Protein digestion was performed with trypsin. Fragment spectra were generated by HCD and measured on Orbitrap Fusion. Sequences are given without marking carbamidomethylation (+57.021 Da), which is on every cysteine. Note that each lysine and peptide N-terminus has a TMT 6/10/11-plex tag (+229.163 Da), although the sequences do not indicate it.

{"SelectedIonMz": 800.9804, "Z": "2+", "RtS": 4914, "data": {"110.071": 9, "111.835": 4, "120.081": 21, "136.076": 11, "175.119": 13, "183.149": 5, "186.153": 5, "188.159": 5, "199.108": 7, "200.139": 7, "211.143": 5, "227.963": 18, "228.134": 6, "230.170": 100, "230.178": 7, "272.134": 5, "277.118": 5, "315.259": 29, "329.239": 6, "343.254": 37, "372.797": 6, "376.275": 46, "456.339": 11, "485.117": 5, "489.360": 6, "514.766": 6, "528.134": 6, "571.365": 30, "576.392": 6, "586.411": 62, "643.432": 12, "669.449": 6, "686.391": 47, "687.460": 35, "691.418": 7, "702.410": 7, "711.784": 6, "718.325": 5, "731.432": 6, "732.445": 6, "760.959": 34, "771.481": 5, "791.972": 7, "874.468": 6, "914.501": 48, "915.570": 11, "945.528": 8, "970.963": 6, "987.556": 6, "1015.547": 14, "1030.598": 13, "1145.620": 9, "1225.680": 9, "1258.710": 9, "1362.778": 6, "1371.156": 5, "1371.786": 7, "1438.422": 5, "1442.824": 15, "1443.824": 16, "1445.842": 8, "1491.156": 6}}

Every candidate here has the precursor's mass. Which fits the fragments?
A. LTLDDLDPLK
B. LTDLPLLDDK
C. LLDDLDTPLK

Best fit: C

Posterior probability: 99%
Fragment assignments: internal PL-CO at 183.149; internal TP at 199.108; internal PL at 211.143; cleaved tag at 230.170; a1 at 315.259; b1 at 343.254; y1 at 376.275; b2 at 456.339; y2 at 489.360; b3 at 571.365; y3 at 586.411; y4-H2O at 669.449; b4 at 686.391; y4 at 687.460; precursor-H2O 2+ at 791.972; b6 at 914.501; y6 at 915.570; a7 at 987.556; b7 at 1015.547; y7 at 1030.598; y8 at 1145.620; b9 at 1225.680; y9 at 1258.710